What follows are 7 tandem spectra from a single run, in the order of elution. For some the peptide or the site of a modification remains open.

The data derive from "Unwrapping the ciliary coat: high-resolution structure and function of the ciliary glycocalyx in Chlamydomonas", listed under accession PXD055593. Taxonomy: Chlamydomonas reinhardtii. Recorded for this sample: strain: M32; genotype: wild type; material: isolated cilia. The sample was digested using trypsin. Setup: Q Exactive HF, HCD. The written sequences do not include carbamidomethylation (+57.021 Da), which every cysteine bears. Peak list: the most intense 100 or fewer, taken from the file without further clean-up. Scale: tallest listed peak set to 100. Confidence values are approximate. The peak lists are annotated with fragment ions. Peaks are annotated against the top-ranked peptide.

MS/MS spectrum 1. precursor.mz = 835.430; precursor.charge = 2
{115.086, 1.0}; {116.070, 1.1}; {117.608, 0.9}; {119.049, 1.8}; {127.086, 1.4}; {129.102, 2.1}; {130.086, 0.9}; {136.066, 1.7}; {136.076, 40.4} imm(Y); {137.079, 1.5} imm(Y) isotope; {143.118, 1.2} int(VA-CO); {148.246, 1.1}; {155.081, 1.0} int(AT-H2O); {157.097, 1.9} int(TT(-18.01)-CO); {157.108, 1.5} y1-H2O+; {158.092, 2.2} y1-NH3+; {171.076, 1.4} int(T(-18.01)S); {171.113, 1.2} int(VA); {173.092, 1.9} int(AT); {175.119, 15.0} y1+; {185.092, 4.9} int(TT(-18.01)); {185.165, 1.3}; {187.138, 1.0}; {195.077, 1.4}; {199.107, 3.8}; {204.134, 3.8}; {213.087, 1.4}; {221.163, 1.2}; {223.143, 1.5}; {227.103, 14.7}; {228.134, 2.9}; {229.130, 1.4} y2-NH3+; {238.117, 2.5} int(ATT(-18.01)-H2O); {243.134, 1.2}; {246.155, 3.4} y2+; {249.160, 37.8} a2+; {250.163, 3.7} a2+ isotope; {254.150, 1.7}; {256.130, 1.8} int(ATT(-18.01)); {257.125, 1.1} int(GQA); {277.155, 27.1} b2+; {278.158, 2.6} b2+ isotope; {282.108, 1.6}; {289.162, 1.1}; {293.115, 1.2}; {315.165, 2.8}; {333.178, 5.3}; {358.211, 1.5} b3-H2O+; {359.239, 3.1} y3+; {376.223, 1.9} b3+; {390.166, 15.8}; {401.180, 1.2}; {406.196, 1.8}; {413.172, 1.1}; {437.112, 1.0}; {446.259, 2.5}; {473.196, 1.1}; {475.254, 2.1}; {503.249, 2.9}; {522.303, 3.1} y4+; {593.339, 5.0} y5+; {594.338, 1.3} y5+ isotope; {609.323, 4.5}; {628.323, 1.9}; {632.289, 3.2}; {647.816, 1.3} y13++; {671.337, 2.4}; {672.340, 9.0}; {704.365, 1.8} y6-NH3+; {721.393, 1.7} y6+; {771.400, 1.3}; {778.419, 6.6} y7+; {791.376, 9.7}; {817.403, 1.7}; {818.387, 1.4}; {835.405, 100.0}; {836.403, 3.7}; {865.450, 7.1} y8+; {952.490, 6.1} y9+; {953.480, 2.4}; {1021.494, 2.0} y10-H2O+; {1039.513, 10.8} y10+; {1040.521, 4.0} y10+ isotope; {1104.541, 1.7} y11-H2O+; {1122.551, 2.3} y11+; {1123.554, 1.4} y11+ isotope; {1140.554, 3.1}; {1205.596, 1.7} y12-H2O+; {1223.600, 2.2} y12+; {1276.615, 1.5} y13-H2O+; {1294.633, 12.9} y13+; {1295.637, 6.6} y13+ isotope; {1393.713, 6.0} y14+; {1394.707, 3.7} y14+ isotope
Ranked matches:
  YLVATT(-18.01)SSSGQAYIAR	0.60
  YLVAT(-18.01)TSSSGQAYIAR	0.25

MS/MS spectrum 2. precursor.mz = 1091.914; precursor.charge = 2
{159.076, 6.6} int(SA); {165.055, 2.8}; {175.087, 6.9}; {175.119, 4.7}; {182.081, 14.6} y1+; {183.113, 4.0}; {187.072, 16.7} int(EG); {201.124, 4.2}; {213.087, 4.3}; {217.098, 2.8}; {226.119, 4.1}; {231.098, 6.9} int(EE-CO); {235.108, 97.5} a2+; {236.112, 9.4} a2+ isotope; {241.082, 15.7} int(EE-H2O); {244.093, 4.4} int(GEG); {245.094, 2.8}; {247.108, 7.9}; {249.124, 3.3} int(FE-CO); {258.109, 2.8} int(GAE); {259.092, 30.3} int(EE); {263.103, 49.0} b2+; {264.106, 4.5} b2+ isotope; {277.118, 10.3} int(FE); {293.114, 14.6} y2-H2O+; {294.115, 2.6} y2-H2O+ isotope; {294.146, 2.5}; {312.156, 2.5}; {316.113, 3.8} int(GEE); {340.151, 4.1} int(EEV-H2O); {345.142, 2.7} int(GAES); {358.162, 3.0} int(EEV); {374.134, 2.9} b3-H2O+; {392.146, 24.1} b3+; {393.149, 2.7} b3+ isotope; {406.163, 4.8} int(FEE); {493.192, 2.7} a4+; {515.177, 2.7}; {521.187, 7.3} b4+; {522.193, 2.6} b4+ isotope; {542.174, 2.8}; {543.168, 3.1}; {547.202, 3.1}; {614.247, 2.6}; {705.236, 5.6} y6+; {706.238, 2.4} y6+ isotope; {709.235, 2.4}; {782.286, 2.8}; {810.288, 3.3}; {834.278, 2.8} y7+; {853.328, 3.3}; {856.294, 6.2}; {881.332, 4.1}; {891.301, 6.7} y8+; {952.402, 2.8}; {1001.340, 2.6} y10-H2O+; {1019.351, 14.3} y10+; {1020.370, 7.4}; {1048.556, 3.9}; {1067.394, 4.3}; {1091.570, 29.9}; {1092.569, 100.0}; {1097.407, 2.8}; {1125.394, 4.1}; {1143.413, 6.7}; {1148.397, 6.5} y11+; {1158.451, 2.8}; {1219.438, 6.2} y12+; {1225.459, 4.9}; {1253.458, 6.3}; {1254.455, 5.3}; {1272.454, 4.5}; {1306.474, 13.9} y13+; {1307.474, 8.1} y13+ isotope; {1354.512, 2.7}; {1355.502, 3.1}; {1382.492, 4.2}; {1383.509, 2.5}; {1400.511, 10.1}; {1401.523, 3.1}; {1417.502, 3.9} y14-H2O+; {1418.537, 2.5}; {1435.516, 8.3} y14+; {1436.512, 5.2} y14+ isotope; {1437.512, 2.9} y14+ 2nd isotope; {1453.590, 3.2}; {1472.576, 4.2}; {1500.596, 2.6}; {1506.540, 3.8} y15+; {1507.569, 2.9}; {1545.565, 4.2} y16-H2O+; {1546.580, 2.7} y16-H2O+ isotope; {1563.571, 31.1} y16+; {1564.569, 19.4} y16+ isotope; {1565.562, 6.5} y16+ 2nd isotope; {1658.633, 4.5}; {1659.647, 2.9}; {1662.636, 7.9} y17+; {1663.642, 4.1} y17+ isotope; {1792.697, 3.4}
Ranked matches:
  DFEEVGAESAEGAGEGEGEEY, carrying a sodium ion in place of a proton (+21.982 Da) at an undetermined site	0.90

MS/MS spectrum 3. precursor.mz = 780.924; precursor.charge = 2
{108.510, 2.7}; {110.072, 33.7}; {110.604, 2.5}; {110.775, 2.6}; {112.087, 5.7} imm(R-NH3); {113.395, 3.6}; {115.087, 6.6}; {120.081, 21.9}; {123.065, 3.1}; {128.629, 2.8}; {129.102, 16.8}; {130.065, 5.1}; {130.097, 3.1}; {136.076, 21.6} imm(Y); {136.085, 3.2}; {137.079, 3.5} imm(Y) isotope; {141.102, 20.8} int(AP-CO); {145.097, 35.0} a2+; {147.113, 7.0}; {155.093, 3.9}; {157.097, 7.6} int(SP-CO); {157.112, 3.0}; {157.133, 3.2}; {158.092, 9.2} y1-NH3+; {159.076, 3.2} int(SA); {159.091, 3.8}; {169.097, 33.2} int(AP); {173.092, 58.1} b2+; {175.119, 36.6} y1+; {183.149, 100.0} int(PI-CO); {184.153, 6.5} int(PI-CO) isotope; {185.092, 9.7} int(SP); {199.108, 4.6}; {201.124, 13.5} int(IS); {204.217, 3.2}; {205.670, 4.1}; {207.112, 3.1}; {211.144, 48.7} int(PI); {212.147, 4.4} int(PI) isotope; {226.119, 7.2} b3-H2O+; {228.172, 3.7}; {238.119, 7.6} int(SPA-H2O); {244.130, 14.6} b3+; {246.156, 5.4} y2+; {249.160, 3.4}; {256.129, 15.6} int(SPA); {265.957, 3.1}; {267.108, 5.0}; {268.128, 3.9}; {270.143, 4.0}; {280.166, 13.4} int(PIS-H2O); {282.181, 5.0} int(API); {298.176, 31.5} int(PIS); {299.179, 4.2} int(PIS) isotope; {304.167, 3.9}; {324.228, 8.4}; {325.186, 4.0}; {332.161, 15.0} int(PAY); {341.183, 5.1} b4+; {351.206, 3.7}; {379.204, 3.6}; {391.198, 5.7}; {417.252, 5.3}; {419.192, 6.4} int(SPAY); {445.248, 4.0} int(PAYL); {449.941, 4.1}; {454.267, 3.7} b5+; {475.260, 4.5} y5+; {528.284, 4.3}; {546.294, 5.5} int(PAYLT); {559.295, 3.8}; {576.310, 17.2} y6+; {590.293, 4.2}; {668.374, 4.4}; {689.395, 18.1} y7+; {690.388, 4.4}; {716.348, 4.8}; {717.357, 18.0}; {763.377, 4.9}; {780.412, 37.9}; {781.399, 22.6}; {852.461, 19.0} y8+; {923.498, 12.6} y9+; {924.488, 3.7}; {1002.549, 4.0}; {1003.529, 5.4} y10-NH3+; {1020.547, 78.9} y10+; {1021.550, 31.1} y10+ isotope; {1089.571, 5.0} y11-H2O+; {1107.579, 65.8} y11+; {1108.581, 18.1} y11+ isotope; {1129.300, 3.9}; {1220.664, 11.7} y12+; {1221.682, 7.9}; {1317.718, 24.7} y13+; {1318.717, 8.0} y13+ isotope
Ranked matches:
  TAAPISPAYLTSAAAR	0.99
Modifications: none; Elemental formula: C69H113N19O22; Calculated mass: 1559.8308 Da

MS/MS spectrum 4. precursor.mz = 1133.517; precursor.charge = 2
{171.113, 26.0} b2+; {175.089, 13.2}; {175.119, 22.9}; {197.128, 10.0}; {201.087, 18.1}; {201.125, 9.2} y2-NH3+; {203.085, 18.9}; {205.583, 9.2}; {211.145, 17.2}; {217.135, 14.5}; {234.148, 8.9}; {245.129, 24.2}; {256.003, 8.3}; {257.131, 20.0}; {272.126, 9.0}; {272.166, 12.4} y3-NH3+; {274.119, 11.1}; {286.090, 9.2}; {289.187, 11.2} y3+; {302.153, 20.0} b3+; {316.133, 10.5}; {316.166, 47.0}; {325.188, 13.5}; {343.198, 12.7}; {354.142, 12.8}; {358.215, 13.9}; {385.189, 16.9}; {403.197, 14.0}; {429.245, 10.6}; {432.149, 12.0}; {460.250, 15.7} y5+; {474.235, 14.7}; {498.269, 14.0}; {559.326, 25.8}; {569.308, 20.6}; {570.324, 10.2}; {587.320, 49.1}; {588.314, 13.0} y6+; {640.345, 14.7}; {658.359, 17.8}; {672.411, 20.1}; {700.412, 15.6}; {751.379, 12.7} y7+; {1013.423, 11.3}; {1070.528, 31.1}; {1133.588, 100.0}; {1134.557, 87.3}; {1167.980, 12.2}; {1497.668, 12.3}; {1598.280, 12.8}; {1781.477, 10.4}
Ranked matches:
  VAMAEATFDYTWEYQGNAAK	0.90
Modifications: none; Elemental formula: C102H144N24O33S; Calculated mass: 2265.0048 Da

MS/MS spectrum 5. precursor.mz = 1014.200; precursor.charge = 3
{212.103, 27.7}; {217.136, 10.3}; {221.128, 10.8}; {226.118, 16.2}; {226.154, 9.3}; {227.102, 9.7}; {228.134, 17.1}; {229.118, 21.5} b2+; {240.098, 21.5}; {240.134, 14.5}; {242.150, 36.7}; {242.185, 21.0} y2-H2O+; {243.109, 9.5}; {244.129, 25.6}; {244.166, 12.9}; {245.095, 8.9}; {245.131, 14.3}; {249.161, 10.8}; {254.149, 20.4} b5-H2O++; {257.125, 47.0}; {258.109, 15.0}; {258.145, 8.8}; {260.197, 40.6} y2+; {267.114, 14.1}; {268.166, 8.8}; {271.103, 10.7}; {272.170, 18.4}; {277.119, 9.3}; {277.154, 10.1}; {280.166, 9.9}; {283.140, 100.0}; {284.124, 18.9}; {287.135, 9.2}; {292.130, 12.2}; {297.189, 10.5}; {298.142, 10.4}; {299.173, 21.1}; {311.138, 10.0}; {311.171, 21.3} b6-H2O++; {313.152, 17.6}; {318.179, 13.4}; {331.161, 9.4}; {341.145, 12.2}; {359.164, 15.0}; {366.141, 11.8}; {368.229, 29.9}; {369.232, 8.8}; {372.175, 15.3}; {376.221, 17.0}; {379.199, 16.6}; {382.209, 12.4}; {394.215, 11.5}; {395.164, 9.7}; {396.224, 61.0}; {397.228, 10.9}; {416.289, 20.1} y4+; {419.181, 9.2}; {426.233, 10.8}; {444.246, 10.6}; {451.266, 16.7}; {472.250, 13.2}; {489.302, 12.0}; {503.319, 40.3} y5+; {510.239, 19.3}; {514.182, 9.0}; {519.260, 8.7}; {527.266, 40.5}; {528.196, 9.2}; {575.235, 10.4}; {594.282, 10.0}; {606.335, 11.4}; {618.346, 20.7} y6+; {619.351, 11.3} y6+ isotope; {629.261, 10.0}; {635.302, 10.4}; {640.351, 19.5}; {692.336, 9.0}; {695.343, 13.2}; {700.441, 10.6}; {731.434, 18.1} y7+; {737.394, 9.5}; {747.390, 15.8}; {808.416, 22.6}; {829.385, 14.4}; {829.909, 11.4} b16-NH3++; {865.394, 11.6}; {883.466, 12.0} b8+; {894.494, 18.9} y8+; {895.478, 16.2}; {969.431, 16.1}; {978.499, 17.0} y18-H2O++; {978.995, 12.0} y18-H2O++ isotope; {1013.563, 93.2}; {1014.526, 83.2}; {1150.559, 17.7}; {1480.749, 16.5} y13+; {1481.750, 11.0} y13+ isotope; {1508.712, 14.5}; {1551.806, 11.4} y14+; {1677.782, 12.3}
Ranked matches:
  DLKPANLMIAGN(+0.98)LHADTEQLYLDSGVIK	0.50
  DLKPANLMIAGNLHADTEQLYLDSGVIK picked at isotope +1	0.35
Taxon: Chlamydomonas reinhardtii

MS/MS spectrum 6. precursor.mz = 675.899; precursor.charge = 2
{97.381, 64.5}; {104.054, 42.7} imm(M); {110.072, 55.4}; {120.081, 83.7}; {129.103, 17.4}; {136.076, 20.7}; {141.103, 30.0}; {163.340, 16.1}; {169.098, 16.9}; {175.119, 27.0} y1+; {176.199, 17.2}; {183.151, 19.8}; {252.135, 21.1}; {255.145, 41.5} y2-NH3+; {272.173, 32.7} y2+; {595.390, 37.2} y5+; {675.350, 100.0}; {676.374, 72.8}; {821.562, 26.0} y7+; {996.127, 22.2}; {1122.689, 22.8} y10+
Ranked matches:
  MPATELIPLLPR	0.90
Modifications: none; Elemental formula: C62H107N15O16S; Calculated mass: 1349.7741 Da

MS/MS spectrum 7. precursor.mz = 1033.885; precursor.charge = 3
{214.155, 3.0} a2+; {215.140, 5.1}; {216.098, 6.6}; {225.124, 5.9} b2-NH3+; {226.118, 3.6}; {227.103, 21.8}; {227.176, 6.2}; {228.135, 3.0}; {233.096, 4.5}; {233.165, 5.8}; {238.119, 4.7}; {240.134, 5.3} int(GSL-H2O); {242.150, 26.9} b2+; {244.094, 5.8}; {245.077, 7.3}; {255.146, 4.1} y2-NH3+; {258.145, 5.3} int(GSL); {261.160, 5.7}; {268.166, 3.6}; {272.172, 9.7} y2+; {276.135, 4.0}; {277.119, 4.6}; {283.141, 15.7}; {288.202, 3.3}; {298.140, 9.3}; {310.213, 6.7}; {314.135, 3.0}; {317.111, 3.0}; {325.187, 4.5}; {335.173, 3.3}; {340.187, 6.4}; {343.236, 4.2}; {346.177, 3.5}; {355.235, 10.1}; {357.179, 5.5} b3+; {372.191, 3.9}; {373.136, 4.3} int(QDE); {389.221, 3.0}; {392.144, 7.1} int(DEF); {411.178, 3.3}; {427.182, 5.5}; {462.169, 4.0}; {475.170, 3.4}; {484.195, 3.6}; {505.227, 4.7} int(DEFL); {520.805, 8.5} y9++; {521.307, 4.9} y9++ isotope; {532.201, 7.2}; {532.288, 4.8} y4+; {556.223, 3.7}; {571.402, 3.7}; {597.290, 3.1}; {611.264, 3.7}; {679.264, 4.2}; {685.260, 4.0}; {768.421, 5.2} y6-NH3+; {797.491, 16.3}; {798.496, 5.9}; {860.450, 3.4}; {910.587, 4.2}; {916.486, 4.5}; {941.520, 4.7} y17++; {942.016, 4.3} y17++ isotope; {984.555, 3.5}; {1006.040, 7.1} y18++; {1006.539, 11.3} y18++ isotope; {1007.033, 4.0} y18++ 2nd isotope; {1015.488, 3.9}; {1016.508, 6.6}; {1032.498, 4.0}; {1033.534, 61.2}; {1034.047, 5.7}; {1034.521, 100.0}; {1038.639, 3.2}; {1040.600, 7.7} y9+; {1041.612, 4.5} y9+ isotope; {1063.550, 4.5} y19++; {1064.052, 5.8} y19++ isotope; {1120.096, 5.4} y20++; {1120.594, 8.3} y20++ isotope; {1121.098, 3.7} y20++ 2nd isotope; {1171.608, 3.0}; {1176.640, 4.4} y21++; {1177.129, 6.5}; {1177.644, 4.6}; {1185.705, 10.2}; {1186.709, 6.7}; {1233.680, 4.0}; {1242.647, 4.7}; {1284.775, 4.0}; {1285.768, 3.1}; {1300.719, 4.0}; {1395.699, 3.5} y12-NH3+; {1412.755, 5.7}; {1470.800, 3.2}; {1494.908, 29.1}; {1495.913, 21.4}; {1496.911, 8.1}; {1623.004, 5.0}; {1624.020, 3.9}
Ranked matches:
  LQDEFLLLDEGSLLVQEDAALPRPYPR picked at isotope +2	0.90
Modifications: none; Elemental formula: C140H221N35O44; Calculated mass: 3096.6132 Da; Taxon: Chlamydomonas reinhardtii